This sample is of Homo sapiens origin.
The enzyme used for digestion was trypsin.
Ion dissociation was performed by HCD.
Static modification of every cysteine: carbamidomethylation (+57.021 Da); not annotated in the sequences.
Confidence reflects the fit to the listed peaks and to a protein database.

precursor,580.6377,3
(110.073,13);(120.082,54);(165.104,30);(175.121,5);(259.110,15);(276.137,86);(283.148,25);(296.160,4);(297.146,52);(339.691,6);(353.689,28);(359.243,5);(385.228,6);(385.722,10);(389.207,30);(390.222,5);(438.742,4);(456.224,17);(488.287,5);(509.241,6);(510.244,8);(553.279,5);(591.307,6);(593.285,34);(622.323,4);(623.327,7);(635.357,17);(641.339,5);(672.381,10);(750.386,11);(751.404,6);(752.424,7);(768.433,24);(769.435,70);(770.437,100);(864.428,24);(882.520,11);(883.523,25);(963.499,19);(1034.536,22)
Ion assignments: 175.121 (y1 +R), 359.243 (y3 +LA), 488.287 (y4 +E), 635.357 (y5 +F), 750.386 (y6 +D), 864.428 (y7 +N), 963.499 (y8 +V), 1034.536 (y9 +A), 456.224 (b4), 593.285 (b5 +H), 297.146 (b5²⁺), 353.689 (b6²⁺ +L), 389.207 (b7²⁺ +A), 438.742 (b8²⁺ +V), 553.279 (b10²⁺ +ND), 110.073 (immonium H), 120.082 (immonium F)
Candidate: (ac)-RGEAHLAVNDFELAR
Reliability: 99%
Modified residues: acetylation on the N-terminus
Precursor error: +9.3 ppm
Explained intensity: 42%
Cleavages seen: 10 of 14
Source protein: Peptidyl-prolyl cis-trans isomerase FKBP4 (FKBP4, Q02790)
Residues: 359-373
Neutral mass: 1738.891 Da
Order taken from the database: R1-A4, L13-A14